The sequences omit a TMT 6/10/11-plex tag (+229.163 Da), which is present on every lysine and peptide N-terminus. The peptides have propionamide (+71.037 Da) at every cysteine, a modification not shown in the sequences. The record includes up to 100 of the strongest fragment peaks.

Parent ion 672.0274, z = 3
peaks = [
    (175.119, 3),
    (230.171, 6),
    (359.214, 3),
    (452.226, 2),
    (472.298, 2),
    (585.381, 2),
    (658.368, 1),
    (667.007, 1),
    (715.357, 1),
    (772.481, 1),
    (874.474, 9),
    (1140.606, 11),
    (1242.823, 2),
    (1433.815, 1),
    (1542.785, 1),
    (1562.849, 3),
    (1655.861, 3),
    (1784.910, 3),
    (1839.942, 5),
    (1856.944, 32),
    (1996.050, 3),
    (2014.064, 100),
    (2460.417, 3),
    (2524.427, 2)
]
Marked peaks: 175.119 y1 +R, 452.226 y3 +YN, 1140.606 y7, 715.357 y10++ +SSD, 1542.785 y11 +L, 1655.861 y12 +L, 359.214 b1 +E, 472.298 b2 +L, 585.381 b3 +L, 874.474 b6 +SSD, 1433.815 b9 +AMK, 1562.849 b10 +E, 1839.942 b12 +YN, 2014.064 parent, 230.171 cleaved tag
Candidates:
  ELLSSDAMKEYNR 0.99
Modified residues: only the fixed ones
Chemical formula: C81[13C]8H146N20[15N]2O28S
Theoretical neutral mass: 2013.0607 Da
Precursor error: -0.1 ppm
Explained intensity: 76%
Bonds covered: 7 of 12
Organism: Mus musculus
Residues the ladder does not order: S4-D6, A7-K9, Y11-N12

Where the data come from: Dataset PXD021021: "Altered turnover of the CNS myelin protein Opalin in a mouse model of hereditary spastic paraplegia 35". The analysed material came from Mus musculus. Sample details: material: brain myelin; mixed conditions: wild type and FA2H knockout at 6, 13 and 17 months. Enzymatic digestion was performed using trypsin. Note that the instrument was LTQ Orbitrap Velos. Fragment peaks have been charge-reduced to 1+ wherever their charge could be determined.